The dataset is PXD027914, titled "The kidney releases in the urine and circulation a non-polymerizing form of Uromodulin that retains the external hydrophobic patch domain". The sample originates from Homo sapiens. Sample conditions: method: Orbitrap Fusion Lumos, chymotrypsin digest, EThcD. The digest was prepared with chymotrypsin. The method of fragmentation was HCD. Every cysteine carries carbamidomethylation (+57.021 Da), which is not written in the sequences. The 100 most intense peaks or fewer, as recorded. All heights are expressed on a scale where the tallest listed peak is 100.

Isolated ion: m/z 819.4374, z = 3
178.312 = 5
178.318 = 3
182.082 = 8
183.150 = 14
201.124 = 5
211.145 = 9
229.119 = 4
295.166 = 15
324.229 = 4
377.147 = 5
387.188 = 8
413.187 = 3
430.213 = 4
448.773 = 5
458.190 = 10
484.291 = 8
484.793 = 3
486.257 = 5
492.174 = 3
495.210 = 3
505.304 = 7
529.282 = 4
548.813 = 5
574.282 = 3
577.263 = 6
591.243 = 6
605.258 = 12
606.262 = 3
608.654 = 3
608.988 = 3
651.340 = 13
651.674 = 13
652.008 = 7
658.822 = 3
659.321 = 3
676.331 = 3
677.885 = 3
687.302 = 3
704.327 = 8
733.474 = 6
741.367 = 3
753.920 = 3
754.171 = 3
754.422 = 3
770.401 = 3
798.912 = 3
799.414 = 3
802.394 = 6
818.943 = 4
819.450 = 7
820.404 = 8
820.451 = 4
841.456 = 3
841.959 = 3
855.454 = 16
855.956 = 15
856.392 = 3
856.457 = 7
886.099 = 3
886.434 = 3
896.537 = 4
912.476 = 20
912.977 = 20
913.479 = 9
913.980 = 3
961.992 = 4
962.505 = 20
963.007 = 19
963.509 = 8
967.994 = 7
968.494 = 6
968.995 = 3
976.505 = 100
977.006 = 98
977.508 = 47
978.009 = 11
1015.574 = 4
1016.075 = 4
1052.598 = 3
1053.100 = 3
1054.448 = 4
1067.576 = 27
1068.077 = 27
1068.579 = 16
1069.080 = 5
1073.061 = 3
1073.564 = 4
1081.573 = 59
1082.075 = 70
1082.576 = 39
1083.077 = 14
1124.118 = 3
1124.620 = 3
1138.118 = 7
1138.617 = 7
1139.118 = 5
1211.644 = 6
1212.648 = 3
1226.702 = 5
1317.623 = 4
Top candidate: VLRPGPIYAEDGDRGINQPIIY, confident
Elemental formula: C111H174N30O33
Theoretical neutral mass: 2455.2860 Da
Error: +1.8 ppm
Intensity explained: 65%
Protein: Cadherin-related family member 5 (CDHR5, Q9HBB8)
Species: Homo sapiens
Observed mass: 2455.290 Da
Ions assigned: 182.082 y1; 183.150 PI-CO internal; 211.145 PI internal; 295.166 y2; 324.229 PII internal; 448.773 b8^2; 484.291 b9^2; 484.793 b9^2 13C; 505.304 y4; 548.813 b10^2; 733.474 b7; 770.401 b14^2; 798.912 b15^2; 799.414 b15^2 13C; 855.454 b16^2; 855.956 b16^2 13C; 856.457 b16^2 13C2; 896.537 b8; 912.476 b17^2; 912.977 b17^2 13C; 913.479 b17^2 13C2; 913.980 b17^2 13C3; 967.994 b18-NH3^2; 968.494 b18-NH3^2 13C; 968.995 b18-NH3^2 13C2; 976.505 b18^2; 977.006 b18^2 13C; 977.508 b18^2 13C2; 978.009 b18^2 13C3; 1073.061 b20-NH3^2; 1073.564 b20-NH3^2 13C; 1081.573 b20^2; 1082.075 b20^2 13C; 1082.576 b20^2 13C2; 1083.077 b20^2 13C3; 1138.118 b21^2; 1138.617 b21^2 13C; 1139.118 b21^2 13C2; 1211.644 b11; 1212.648 b11 13C